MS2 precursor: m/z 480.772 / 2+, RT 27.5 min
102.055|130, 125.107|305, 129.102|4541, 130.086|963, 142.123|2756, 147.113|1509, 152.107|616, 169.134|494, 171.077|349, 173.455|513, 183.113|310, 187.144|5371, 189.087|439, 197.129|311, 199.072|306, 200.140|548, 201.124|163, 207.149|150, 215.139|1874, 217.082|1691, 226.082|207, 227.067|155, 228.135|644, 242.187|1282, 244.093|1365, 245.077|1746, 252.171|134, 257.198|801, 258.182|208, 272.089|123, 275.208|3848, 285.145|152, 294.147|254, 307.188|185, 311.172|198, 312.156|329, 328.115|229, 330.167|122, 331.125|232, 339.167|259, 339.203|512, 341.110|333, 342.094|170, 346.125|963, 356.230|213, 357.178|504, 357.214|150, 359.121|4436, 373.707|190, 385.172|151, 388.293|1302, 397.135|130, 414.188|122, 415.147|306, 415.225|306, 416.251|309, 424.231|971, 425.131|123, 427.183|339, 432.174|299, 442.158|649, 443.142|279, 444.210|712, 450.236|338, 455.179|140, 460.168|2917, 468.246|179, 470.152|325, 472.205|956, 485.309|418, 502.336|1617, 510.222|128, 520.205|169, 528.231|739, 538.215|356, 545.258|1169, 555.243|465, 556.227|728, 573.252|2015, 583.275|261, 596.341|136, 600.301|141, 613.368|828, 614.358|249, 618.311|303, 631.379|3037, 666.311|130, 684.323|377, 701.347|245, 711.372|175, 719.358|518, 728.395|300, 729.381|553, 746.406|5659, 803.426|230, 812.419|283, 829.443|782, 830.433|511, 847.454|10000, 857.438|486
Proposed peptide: ITDENLKK (99%)
Modifications: none
Molecular formula: C41H73N11O15
Calculated mass: 959.5288 Da
Explained intensity: 81%
Backbone bonds with an ion: 7 of 7
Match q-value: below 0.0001
Protein match: 2-hydroxyglutaryl-CoA dehydratase D-component (hgdB, D5RC19)
Protein positions: 158-165
Species: Fusobacterium nucleatum
Observed mass: 959.529 Da
Fragment matches: 102.055 (immonium E), 129.102 (y1-H2O), 130.086 (y1-NH3), 147.113 (y1), 187.144 (a2), 189.087 (internal TD-CO), 197.129 (b2-H2O), 199.072 (internal TD-H2O), 200.140 (internal NL-CO), 215.139 (b2), 217.082 (internal TD), 226.082 (internal EN-H2O), 227.067 (internal DE-H2O), 228.135 (internal NL), 242.187 (internal LK), 244.093 (internal EN), 245.077 (internal DE), 257.198 (y2-H2O), 258.182 (y2-NH3), 275.208 (y2), 307.188 (y5-H2O++), 312.156 (b3-H2O), 328.115 (internal TDE-H2O), 330.167 (b3), 339.167 (internal ENL-H2O), 341.110 (internal DEN-H2O), 346.125 (internal TDE), 356.230 (internal NLK), 357.178 (internal ENL), 359.121 (internal DEN), 373.707 (y6++), 388.293 (y3), 415.225 (y7-H2O++), 424.231 (y7++), 460.168 (internal TDEN), 472.205 (internal DENL), 485.309 (y4-NH3), 502.336 (y4), 545.258 (a5), 555.243 (b5-H2O), 556.227 (b5-NH3), 573.252 (b5), 613.368 (y5-H2O), 614.358 (y5-NH3), 631.379 (y5), 728.395 (y6-H2O), 729.381 (y6-NH3), 746.406 (y6), 829.443 (y7-H2O), 830.433 (y7-NH3), 847.454 (y7)

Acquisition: Organism of origin: Fusobacterium nucleatum subsp. nucleatum ATCC 23726. Sample conditions: strain: ATCC 23726; material: cells; genome: NZ_CP028109.1. Protein digestion was performed with trypsin. The measurements used Orbitrap Fusion as the mass spectrometer and HCD for fragmentation.